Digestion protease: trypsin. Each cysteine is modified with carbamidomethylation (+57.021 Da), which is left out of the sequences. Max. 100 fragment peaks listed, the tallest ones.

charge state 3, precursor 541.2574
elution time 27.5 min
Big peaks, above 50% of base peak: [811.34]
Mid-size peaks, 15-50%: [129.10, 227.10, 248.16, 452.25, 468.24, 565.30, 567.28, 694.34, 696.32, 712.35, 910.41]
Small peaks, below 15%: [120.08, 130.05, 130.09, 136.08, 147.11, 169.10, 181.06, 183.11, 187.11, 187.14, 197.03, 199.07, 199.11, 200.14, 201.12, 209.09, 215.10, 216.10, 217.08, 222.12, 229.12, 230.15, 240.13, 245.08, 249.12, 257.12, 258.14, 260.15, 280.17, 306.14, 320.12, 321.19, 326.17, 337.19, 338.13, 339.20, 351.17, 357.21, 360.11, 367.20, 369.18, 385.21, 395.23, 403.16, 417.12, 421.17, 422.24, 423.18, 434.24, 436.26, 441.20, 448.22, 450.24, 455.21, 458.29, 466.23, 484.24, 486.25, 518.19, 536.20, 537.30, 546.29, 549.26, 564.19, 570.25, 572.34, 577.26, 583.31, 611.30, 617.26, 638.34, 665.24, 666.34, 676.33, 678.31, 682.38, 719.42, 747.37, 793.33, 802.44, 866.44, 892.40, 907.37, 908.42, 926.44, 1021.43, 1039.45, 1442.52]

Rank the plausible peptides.
EKVEPEVDEDGFTK
Confidence: confident, 99%
Could also be: none

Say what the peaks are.
immonium F at 120.08, y1-18 at 129.10, y1-17 at 130.09, y1 at 147.11, internal VD-28 at 187.11, internal EP-28 at 199.11, internal VE-28 at 201.12, internal EP-18 at 209.09, internal VD at 215.10, internal DE-28 at 217.08, internal EP at 227.10, internal VE at 229.12, a2 at 230.15, b2-18 at 240.13, internal DE at 245.08, y2 at 248.16, internal FT at 249.12, b2 at 258.14, internal GFT at 306.14, internal DGF at 320.12, internal VEP at 326.17, b3-18 at 339.20, b3 at 357.21, internal DED at 360.11, y3 at 395.23, internal DEDG at 417.12, internal DGFT at 421.17, y4-18 at 434.24, internal PEVD at 441.20, y4 at 452.25, b8-17^2 at 455.21, b4-18 at 468.24, b4 at 486.25, y5-18 at 549.26, b5-18 at 565.30, y5 at 567.28, b5 at 583.31, y6-18 at 678.31, b6-18 at 694.34, y6 at 696.32, b6 at 712.35, y7 at 811.34, y8-18 at 892.40, y8 at 910.41, y9 at 1039.45

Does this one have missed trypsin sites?
1 found, after K2.

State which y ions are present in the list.
y1, y2, y3, y4, y5, y6, y7, y8 and y9.

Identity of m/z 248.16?
It is y2 at m/z 248.16: the last 2 residues (TK), charge 1+.